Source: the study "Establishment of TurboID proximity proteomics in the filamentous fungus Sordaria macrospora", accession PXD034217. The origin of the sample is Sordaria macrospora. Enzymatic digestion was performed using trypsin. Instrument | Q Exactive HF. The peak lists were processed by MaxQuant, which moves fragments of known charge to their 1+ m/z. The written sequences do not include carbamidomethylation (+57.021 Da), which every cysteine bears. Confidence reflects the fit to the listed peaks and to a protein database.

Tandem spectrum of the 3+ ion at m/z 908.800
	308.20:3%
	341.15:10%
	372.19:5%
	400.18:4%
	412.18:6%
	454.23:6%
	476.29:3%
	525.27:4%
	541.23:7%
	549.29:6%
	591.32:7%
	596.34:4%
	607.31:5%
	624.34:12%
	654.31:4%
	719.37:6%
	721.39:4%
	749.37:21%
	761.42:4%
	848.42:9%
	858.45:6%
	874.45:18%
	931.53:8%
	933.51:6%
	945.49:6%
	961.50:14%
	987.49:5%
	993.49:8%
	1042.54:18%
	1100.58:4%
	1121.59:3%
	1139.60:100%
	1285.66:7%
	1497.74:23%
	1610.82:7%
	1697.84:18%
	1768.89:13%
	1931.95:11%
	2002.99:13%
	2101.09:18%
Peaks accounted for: 308.20: LPP internal, 341.15: PDQ internal, 412.18: APDQ internal, 454.23: PDQL internal, 549.29: y5, 591.32: PPLPAN(deam) internal, 596.34: a6, 607.31: b6-NH3, 624.34: b6, 721.39: b7, 874.45: y8, 931.53: b9, 945.49: y9, 1042.54: y10, 1121.59: y11-H2O, 1139.60: y11, 2101.09: y20
Possible identities:
1. VAPDQLPPLPAN(deam)EELPPAPIDSSIDK (75%)